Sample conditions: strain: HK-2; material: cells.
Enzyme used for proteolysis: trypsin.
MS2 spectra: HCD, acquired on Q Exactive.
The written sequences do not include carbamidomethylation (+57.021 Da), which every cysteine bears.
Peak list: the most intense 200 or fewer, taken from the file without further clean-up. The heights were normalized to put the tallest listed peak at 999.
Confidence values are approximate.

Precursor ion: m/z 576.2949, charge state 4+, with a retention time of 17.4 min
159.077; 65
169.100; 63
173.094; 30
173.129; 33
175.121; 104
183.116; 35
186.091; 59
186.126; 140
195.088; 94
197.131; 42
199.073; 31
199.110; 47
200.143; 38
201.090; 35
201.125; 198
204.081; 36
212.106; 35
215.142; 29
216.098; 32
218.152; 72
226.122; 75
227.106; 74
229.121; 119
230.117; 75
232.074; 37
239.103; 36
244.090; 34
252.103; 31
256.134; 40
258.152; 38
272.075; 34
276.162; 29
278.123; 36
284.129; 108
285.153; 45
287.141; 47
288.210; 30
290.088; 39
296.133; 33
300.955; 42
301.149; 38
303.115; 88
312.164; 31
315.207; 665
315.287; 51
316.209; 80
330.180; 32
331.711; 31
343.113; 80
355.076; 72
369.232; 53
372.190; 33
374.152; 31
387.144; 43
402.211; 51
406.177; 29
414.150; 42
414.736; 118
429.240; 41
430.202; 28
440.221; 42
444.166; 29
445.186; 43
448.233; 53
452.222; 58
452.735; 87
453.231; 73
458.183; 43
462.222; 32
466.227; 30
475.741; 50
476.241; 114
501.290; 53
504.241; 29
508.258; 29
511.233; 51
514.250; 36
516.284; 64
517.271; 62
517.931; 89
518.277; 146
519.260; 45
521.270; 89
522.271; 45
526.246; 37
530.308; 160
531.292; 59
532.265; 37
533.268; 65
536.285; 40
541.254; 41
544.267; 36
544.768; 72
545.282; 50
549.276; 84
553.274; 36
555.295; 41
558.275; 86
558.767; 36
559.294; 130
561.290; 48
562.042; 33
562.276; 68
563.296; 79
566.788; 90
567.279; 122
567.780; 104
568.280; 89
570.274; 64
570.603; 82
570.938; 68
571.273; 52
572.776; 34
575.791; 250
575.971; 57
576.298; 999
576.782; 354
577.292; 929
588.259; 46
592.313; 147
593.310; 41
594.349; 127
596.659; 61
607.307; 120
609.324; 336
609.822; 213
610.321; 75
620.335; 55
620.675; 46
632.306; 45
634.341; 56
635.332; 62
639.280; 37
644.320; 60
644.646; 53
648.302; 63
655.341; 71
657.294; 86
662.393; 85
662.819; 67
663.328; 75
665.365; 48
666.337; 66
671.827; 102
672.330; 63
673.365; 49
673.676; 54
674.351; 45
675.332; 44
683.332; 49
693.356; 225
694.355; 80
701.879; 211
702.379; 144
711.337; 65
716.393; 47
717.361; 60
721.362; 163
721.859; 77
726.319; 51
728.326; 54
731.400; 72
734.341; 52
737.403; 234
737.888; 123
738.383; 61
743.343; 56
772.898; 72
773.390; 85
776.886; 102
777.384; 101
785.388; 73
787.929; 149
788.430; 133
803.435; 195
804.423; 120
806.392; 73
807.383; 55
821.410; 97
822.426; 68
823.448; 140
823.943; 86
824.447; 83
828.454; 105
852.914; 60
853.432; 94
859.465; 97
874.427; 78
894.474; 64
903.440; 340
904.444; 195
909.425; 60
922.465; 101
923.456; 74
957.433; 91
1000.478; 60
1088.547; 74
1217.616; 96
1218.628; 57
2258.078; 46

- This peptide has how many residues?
  24 residues long.

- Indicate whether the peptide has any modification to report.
  No, none.

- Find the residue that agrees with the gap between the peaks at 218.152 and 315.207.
  A difference of 97.055 is observed; it matches proline (P), residue mass 97.053.

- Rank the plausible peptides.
  GPECAAAATAGKPPRPDGPADPAK
Probability correct: 99%
Runners-up: none

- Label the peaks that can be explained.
  * 200.143 = y2-H2O
* 201.125 = y2-NH3
* 212.106 = internal-TAG-H2O
* 218.152 = y2
* 226.122 = internal-GPA
* 230.117 = internal-TAG
* 256.134 = a3
* 284.129 = b3
* 303.115 = internal-CAA
* 315.207 = y3
* 316.209 = y3 isotope
* 374.152 = internal-CAAA
* 444.166 = b4
* 563.296 = internal-PPRPD
* 596.659 = y19+++
* 609.324 = y12++
* 609.822 = y12++ isotope
* 610.321 = y12++ 2nd isotope
* 620.335 = y20+++
* 620.675 = y20+++ isotope
* 655.341 = y7
* 663.328 = b21+++
* 673.365 = y13++
* 673.676 = y21+++
* 693.356 = y14-NH3++
* 701.879 = y14++
* 702.379 = y14++ isotope
* 737.403 = y15++
* 787.929 = y16++
* 788.430 = y16++ isotope
* 823.448 = y17++
* 823.943 = y17++ isotope
* 824.447 = y17++ 2nd isotope
* 852.914 = b18++
* 894.474 = y19++
* 957.433 = b11
* 1217.616 = y12
* 1218.628 = y12 isotope

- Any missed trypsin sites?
  It has none.

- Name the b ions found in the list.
  b3, b4, b11, b18 and b21.

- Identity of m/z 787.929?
  m/z 787.929 is due to y16++, that is, the last 16 residues (TAGKPPRPDGPADPAK), charge 2+.

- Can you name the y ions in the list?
  y2, y3, y7, y12, y13, y14, y15, y16, y17, y19, y20 and y21.